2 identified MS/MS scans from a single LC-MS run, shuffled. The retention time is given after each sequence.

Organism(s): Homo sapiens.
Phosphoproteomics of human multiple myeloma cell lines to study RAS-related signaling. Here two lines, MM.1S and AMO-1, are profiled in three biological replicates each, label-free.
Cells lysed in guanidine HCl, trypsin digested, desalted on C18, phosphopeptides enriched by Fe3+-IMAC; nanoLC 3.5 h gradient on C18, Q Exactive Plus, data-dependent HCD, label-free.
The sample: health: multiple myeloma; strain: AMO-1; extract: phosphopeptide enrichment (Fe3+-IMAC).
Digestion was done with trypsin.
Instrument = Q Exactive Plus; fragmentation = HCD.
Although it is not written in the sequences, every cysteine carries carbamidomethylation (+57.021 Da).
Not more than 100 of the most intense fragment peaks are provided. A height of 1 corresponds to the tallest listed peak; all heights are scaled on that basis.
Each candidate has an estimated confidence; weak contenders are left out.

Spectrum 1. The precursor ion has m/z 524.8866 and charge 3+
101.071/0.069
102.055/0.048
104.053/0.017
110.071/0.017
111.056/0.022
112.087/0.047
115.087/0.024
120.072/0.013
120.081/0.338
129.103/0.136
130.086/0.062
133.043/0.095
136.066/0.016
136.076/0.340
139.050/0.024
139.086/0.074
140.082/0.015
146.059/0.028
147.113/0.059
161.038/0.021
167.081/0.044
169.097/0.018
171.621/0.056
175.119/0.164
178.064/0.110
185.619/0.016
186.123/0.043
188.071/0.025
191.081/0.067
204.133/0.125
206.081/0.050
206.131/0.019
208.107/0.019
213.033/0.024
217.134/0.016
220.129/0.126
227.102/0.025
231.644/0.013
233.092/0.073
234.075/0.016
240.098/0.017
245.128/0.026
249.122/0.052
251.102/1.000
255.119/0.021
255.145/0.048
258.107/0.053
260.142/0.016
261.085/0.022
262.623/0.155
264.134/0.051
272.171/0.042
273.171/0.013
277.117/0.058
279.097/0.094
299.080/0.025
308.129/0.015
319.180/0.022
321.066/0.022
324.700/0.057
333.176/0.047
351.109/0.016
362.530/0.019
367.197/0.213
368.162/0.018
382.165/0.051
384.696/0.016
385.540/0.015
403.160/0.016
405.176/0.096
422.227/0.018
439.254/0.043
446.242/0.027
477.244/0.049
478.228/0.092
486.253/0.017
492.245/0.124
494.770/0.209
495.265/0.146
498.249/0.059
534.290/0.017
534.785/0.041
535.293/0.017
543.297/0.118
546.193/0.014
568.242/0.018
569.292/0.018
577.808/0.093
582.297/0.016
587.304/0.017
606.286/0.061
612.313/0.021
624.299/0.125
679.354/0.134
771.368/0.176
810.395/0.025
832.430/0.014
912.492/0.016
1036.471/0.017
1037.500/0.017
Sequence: CCS[+79.9663]PPNELGFRR (confidence 99%)
Assignments:
175.119 → y1
324.700 → y5 2+
446.242 → y7 2+
494.770 → y8 2+
543.297 → y9 2+
362.530 → y9 3+
321.066 → b2
486.253 → y8-NH3 2+
534.290 → y9-H2O 2+
534.785 → y9-NH3 2+
577.808 → y10-H3PO4 2+
133.043 → a1
102.055 → imm. E
112.087 → imm. R-NH3
120.081 → imm. F
tR = 118.8 min

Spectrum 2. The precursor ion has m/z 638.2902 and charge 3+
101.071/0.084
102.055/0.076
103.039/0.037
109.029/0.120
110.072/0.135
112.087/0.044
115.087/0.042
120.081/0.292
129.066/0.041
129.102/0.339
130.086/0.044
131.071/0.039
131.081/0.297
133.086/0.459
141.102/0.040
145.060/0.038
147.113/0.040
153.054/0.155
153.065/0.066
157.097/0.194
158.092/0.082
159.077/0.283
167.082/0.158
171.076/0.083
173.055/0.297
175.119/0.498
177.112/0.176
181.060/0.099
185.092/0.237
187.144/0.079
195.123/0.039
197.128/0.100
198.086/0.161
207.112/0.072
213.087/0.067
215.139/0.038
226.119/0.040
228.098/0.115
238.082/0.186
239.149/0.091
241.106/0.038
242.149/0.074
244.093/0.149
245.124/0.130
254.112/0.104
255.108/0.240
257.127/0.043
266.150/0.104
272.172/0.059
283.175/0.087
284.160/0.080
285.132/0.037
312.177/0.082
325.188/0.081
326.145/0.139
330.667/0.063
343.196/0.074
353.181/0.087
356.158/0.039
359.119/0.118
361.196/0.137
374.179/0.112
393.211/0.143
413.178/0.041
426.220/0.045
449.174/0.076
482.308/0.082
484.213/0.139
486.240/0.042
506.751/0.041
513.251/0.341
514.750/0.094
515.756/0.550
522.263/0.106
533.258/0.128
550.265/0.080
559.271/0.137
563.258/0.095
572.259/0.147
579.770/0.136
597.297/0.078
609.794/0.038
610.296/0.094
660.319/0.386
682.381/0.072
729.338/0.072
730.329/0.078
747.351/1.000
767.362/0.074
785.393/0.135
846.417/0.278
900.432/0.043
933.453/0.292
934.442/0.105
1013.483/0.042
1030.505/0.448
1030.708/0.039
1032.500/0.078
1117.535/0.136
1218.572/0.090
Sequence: SAS[+79.9663]QGALTSPSVSFSNHR (confidence 90%) or S[+79.9663]ASQGALTSPSVSFSNHR (confidence 10%)
The site of the modification is ambiguous.
Assignments, taking the likeliest candidate:
175.119 → y1
312.177 → y2
426.220 → y3
513.251 → y4
257.127 → y4 2+
660.319 → y5
330.667 → y5 2+
747.351 → y6
374.179 → y6 2+
846.417 → y7
933.453 → y8
1030.505 → y9
515.756 → y9 2+
1117.535 → y10
559.271 → y10 2+
1218.572 → y11
609.794 → y11 2+
159.077 → b2
158.092 → y1-NH3
729.338 → y6-H2O
730.329 → y6-NH3
1013.483 → y9-NH3
506.751 → y9-H2O 2+
550.265 → y10-H2O 2+
228.098 → b3-H3PO4
356.158 → b4-H3PO4
413.178 → b5-H3PO4
484.213 → b6-H3PO4
597.297 → b7-H3PO4
131.081 → a2
129.066 → internal-GA
157.097 → internal-SP-CO
167.082 → internal-SP-H2O
185.092 → internal-SP
187.144 → internal-LT-CO
197.128 → internal-LT-H2O
215.139 → internal-LT
242.149 → internal-GAL
266.150 → internal-PSV-H2O
284.160 → internal-PSV
343.196 → internal-GALT
101.071 → imm. Q
110.072 → imm. H
112.087 → imm. R-NH3
120.081 → imm. F
tR = 134.5 min